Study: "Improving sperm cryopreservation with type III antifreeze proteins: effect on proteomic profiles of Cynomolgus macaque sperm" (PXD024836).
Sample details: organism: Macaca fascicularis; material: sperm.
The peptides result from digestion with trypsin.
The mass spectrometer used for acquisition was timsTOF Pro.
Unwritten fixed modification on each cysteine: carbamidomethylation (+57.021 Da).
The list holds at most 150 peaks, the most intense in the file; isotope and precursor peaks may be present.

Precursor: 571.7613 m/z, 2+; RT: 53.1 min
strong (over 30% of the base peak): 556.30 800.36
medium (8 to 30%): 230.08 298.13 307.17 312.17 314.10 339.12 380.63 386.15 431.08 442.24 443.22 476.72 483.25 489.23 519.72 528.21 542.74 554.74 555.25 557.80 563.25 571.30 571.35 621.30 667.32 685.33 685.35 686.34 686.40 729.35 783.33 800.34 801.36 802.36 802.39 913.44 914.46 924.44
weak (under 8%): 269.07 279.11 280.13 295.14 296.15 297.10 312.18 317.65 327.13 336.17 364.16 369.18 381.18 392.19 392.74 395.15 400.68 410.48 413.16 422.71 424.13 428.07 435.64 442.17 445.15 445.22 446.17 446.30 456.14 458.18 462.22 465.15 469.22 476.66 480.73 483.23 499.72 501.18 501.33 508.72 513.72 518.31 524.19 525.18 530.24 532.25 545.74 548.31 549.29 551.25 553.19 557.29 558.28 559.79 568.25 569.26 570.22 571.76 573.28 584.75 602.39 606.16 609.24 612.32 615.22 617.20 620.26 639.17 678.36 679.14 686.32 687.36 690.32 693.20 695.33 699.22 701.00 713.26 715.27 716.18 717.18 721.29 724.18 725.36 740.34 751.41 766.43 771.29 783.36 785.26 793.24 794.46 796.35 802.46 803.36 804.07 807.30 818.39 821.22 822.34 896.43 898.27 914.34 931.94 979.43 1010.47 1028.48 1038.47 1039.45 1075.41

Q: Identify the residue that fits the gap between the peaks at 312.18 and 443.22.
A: The gap is 131.04, which matches methionine (M), residue mass 131.04.

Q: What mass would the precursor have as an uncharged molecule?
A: Using (m/z − 1.00728) × 2, the mass is 1141.508 Da.

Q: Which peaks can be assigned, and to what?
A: b2 = 230.08; y2 = 312.18; y6 2+ = 400.68; y3 = 443.22; b4 = 458.18; y4 = 556.30; prec-NH3 2+ = 563.25; prec 2+ = 571.76; y5-H2O = 667.32; y5 = 685.35; y6-NH3 = 783.33; y6 = 800.36; y6 isotope = 801.36; y6 2nd isotope = 802.36; y6 3rd isotope = 803.36; y7-NH3 = 896.43; y7 = 913.44; y8-H2O = 1010.47; y8 = 1028.48

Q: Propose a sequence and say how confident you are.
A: NDLDELMHR, probability 0.99

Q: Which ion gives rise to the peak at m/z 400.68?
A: m/z 400.68, ion y6 2+, the last 6 residues (DELMHR), charge 2+.

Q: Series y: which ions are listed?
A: y2, y3, y4, y5, y6, y7 and y8.

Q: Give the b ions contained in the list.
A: b2 and b4.

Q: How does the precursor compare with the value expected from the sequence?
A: Theoretical m/z = 571.7666, thus error = -9.2 ppm.